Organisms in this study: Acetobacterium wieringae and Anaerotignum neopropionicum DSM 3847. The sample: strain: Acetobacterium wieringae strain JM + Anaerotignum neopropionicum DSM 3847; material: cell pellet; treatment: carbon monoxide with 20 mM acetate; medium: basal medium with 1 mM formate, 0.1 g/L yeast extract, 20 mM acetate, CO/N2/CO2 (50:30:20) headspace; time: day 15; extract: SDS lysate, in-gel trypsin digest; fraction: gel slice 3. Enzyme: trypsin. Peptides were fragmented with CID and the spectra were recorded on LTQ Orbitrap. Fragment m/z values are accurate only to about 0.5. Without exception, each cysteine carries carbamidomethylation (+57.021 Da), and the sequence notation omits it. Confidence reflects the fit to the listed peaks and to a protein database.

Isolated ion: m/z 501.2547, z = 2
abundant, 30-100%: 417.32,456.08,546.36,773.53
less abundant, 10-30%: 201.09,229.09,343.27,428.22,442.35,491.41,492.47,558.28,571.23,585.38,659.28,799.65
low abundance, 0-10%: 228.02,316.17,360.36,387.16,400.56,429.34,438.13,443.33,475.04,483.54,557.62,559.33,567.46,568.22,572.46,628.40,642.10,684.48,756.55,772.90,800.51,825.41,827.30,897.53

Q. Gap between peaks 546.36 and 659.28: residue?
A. The step is 112.92; leucine or isoleucine (L/I) has residue mass 113.08 and matches it.

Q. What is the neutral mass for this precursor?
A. M = (m/z − 1.00728) × 2 = 1000.495 Da.

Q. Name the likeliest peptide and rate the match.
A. DINIEGGQR (99%)

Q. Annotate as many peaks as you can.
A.
y(3) 360.36
y(4) 417.32
y(5) 546.36
y(6) 659.28
y(7) 773.53
y(7)++ 387.16
b(2) 229.09
b(3) 343.27
b(4) 456.08
b(5) 585.38
b(8) 827.30
y(7)-NH3 756.55
b(5)-H2O 567.46
a(2) 201.09
prec-H2O++ 492.47

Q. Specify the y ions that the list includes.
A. y3, y4, y5, y6 and y7.

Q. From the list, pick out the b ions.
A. b2, b3, b4, b5 and b8.